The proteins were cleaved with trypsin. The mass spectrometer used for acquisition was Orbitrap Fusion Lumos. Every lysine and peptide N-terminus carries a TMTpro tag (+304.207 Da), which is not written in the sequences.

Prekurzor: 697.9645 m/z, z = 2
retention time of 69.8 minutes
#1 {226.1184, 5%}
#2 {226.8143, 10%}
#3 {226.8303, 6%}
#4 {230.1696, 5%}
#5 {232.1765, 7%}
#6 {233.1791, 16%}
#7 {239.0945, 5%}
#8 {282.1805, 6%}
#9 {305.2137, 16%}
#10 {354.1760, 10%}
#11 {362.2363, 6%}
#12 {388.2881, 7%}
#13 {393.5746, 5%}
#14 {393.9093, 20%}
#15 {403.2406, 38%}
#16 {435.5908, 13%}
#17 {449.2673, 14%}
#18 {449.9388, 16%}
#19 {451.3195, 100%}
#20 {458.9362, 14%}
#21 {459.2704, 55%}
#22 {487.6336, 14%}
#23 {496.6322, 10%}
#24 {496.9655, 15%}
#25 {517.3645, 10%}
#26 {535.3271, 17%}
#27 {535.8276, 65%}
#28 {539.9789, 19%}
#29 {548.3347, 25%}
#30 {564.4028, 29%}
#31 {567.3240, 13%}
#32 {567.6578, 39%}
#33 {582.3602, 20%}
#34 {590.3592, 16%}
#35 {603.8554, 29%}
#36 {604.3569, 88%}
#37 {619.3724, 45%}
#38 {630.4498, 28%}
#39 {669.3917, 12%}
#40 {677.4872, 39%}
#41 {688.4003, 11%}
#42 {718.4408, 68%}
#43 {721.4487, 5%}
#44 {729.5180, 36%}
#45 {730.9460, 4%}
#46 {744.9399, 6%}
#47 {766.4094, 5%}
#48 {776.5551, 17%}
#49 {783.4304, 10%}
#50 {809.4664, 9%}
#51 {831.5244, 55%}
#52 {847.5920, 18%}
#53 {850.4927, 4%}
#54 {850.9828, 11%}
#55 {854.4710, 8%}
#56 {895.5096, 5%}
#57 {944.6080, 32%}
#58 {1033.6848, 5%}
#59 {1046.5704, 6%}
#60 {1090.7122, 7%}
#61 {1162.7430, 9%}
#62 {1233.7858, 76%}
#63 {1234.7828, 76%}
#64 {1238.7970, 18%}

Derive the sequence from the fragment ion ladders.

Precursor m/z = 697.9645, charge = 2+, neutral mass = 1393.914 Da.

y series, read from the C-terminus, beginning at water plus a proton (19.018):
y1 451.3195: +432.3017 = K(+304.21)
y2 564.4028: +113.0833 = L/I
y3 677.4872: +113.0844 = L/I
y4 776.5551: +99.0679 = V
y5 847.5920: +71.0369 = A
y? 1033.6848: +186.0928 = a gap that may be W, or S + V (this step gives no order)
How far from the last y ion to MH+? 361.24 = G with the terminal +304.21

For the b series, read from the N-terminus and start from a proton (1.007):
b1 362.2363: +361.2290 = G with the terminal +304.21
b2 449.2673: +87.0310 = S
b3 548.3347: +99.0674 = V
b4 619.3724: +71.0377 = A
b5 718.4408: +99.0684 = V
b6 831.5244: +113.0836 = L/I
b7 944.6080: +113.0836 = L/I
The last b ion falls 432.30 short of MH+ minus water, which corresponds to K(+304.21)

The peptide assignment is GSVAVLIK, for which the calculated mass is 1393.915 Da. Note that the steps do not separate L from I.

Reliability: confident
Peak labels:
m/z 451.3195: y1
m/z 564.4028: y2
m/z 677.4872: y3
m/z 776.5551: y4
m/z 847.5920: y5
m/z 1033.6848: y7
m/z 362.2363: b1
m/z 449.2673: b2
m/z 548.3347: b3
m/z 619.3724: b4
m/z 718.4408: b5
m/z 831.5244: b6
m/z 944.6080: b7
m/z 305.2137: whole tag
Probably co-isolated: VILVPGAQSAEAAQK, charge 3, m/z 697.42; its peaks: b2 517.3645, b3 630.4498, y4 721.4487, b4 729.5180, y5 850.4927